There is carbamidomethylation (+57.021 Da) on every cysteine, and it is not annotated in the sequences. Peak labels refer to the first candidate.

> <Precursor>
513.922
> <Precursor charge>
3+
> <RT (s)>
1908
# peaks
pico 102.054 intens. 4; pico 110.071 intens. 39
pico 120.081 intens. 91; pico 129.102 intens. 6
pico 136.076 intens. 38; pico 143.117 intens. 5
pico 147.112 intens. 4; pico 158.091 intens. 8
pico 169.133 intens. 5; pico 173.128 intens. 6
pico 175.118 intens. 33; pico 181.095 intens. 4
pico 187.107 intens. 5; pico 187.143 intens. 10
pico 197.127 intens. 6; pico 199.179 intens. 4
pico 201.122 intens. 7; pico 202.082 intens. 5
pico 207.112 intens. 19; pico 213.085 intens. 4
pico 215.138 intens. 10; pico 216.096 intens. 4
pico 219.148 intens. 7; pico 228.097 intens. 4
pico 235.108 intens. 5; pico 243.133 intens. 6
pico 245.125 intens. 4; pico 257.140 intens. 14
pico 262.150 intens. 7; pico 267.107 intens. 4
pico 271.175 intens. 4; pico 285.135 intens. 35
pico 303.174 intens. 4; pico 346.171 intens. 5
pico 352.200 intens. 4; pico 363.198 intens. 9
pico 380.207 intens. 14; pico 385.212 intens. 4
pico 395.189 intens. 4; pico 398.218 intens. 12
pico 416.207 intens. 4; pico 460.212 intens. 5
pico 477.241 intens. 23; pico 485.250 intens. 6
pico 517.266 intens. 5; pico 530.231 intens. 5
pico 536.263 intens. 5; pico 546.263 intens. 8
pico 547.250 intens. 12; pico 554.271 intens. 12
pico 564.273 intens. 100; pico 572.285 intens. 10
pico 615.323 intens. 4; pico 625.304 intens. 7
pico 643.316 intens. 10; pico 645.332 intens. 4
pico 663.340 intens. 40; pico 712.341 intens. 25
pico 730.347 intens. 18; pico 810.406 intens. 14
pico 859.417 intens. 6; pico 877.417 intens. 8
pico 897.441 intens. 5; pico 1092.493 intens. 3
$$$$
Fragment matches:
mz,ion
110.071,imm(H)
120.081,imm(F)
158.091,y1-NH3
173.128,int(IS-CO)
175.118,y1
187.107,int(VS)
201.122,int(IS)
202.082,int(SN)
207.112,int(SF-CO)
216.096,int(NT)
235.108,int(SF)
245.125,y2-NH3
257.140,a2
262.150,y2
285.135,b2
346.171,y3-NH3
363.198,y3
380.207,b3-H2O
398.218,b3
460.212,y4-NH3
477.241,y4
485.250,b4
546.263,y5-H2O
547.250,y5-NH3
554.271,b5-H2O
564.273,y5
572.285,b5
615.323,a6
625.304,b6-H2O
643.316,b6
645.332,y6-H2O
663.340,y6
712.341,b7-H2O
730.347,b7
810.406,y7
859.417,b8-H2O
877.417,b8
897.441,y8
Call: HFISSASFVSNTSR, 99%
Modifications: none; Elemental formula: C67H102N20O22; Backbone bonds with an ion: 12 of 13; Observed mass: 1538.744 Da; Residues the ladder does not order: H1-F2

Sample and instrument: Experimental condition: run type: standard. Fragmentation used: HCD. The sample consists of synthetic peptides.